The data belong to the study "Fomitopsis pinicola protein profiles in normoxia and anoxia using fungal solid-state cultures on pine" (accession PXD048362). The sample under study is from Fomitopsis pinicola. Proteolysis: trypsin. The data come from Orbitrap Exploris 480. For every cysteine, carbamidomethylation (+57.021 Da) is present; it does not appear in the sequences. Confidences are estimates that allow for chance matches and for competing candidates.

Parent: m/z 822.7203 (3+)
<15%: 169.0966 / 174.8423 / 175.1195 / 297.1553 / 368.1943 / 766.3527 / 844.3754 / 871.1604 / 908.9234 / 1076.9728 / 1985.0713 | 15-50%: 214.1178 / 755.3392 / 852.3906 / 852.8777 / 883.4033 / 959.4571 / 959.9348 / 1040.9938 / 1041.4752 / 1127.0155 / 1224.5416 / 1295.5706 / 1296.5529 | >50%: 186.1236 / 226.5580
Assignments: 186.1236 [a2] | 214.1178 [b2] | 755.3392 [y7] | 959.4571 [y18^2] | 883.4033 [y8] | 1295.5706 [y12] | 1040.9938 [y19^2] | 1127.0155 [y21^2] | 1224.5416 [y11] | 852.3906 [y16^2] | 908.9234 [y17^2] | 368.1943 [b4-18] | 766.3527 [y14^2] | 175.1195 [y1] | 297.1553 [b3-18]
Peptide candidates:
1. NVTAYTIGDHVAGFHQGGSYTDR: firm
Chemical formula: C107H156N32O36
Calculated monoisotopic mass: 2465.1360 Da
Matched intensity: 55%
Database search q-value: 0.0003
Protein match: Enoyl reductase (ER) domain-containing protein (FOMPIDRAFT_1031239, S8FKA1)
Location: 68-90